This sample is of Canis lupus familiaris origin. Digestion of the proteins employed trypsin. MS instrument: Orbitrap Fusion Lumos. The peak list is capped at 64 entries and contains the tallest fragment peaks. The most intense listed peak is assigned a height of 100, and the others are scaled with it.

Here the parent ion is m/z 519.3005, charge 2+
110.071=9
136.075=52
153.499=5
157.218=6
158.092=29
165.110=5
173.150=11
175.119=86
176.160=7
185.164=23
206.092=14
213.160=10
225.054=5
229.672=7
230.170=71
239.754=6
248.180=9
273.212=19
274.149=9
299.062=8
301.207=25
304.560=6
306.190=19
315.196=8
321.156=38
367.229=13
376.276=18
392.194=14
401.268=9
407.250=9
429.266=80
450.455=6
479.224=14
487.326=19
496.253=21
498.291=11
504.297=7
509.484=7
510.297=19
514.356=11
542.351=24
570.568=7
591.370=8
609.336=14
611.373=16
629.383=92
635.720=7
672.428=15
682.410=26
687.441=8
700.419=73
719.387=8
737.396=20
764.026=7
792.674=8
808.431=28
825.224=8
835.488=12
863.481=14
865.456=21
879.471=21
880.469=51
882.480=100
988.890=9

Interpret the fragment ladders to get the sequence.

Converting the precursor at m/z 519.3005 (2+) to neutral mass gives 1036.586 Da.

y series, reading in from the C-terminus, initial value water plus a proton (19.018):
y1 175.119: +156.101 = R
y? 496.253: +321.134 = unidentified residues
y? 609.336: +113.083 = L/I
y? 737.396: +128.060 = Q
What remains between the final y ion and the whole peptide (MH+)? 300.20 = A with the terminal +229.16

b series from the N-terminal end, starting value H+ (1.007):
b1 301.207: +300.200 = A with the terminal +229.16
b2 429.266: +128.059 = Q
b3 542.351: +113.085 = L/I
b4 629.383: +87.032 = S
b5 700.419: +71.036 = A
b6 863.481: +163.062 = Y
What is left from the last b ion to MH+ less water: 156.10 = R

The peptide assignment is [+229.1629]-AQISAYR, for which the calculated mass is 1036.587 Da. The ladders do not distinguish L from I.

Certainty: 0.99
Matched peaks: 136.075 -> immonium Y, 158.092 -> y1-NH3, 175.119 -> y1, 230.170 -> whole tag, 273.212 -> a1, 301.207 -> b1, 321.156 -> y2-NH3, 392.194 -> y3-NH3, 401.268 -> a2, 429.266 -> b2, 479.224 -> y4-NH3, 496.253 -> y4, 510.297 -> prec-H2O²⁺, 514.356 -> a3, 542.351 -> b3, 609.336 -> y5, 611.373 -> b4-H2O, 629.383 -> b4, 672.428 -> a5, 682.410 -> b5-H2O, 700.419 -> b5, 719.387 -> y6-H2O, 737.396 -> y6, 835.488 -> a6, 863.481 -> b6